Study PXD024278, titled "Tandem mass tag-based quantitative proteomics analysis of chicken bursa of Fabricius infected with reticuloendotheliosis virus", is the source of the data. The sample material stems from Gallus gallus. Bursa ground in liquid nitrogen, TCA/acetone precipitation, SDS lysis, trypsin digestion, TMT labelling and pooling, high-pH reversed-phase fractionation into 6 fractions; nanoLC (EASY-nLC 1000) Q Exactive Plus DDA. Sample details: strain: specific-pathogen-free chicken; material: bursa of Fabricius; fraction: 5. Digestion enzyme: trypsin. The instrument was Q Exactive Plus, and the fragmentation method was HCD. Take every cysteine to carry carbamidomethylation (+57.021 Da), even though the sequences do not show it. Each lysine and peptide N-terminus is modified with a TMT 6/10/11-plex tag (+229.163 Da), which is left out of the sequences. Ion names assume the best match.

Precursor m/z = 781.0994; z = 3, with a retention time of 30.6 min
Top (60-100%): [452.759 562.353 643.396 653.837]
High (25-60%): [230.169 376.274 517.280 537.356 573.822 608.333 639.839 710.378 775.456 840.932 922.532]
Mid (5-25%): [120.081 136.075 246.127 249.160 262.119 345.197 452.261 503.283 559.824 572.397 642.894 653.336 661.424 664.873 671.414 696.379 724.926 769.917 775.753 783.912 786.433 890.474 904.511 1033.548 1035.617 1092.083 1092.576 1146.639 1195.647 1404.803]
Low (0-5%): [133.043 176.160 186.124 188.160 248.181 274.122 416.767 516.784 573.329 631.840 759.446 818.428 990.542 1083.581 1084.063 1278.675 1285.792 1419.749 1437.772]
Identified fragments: Imm-F at 120.081; Imm-C(cam) at 133.043; whole tag at 230.169; internal IC-28 at 246.127; internal FN at 262.119; internal IC at 274.122; b1 at 345.197; y1 at 376.274; b4^2 at 452.759; b5^2 at 517.280; y2 at 562.353; b6^2 at 573.822; b7^2 at 653.837; y3 at 661.424; b8^2 at 710.378; y4 at 775.456; b9^2 at 783.912; b10^2 at 840.932; b11^2 at 890.474; b4 at 904.511; y5 at 922.532; y12-17^2 at 990.542; b5 at 1033.548; y6 at 1035.617; b6 at 1146.639; y7 at 1195.647; b8 at 1419.749; y9 at 1437.772
Peptide candidates:
- DKSDEICLFNVWK [almost certain, 99%]
Mods: only the fixed ones
Error: +0.3 ppm
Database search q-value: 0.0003